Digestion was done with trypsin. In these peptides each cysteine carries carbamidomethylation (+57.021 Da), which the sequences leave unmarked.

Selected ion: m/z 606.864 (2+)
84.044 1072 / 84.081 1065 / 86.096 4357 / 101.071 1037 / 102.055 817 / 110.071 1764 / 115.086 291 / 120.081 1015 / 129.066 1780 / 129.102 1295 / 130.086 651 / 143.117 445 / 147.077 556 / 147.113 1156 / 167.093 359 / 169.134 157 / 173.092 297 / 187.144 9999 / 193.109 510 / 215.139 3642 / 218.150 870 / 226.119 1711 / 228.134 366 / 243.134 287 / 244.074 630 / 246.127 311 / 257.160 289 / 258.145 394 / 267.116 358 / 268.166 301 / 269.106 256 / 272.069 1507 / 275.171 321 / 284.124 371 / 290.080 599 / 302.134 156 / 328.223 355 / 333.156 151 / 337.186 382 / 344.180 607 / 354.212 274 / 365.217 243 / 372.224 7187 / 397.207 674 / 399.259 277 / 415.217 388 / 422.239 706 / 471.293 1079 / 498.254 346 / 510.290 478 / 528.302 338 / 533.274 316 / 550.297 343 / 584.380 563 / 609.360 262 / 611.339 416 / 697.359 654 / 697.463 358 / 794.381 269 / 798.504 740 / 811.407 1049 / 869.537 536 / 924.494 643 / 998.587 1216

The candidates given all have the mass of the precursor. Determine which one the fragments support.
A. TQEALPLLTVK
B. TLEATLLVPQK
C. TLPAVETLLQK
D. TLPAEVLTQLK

B, which is TLEATLLVPQK. Count of matched b and y ions: 1 for A, 12 for B, 5 for C and 4 for D.

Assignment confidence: 0.99
Ion assignments: 187.144 [a2] | 372.224 [y3] | 86.096 [L/I immonium] | 215.139 [b2] | 226.119 [PQ internal] | 129.102 [y1-H2O] | 998.587 [y9] | 147.113 [y1] | 471.293 [y4] | 84.044 [E-H2O immonium] | 84.081 [K-NH3 immonium] | 101.071 [Q immonium] | 102.055 [E immonium] | 798.504 [y7] | 397.207 [b4-H2O] | 130.086 [y1-NH3] | 344.180 [b3] | 584.380 [y5] | 869.537 [y8] | 611.339 [b6-H2O] | 258.145 [y2-NH3] | 415.217 [b4] | 284.124 [EAT-H2O internal] | 697.463 [y6] | 328.223 [TLL internal] | 498.254 [b5-H2O] | 275.171 [y2] | 173.092 [AT internal] | 257.160 [y2-H2O] | 243.134 [LE internal] | 399.259 [ATLL internal] | 354.212 [y3-H2O] | 302.134 [EAT internal]
Probably co-isolated: ECLNFQGFAK (2+), giving 218.150 [y2] | 290.080 [b2] | 365.217 [y3] | 422.239 [y4] | 550.297 [y5] | 811.407 [y7] | 924.494 [y8]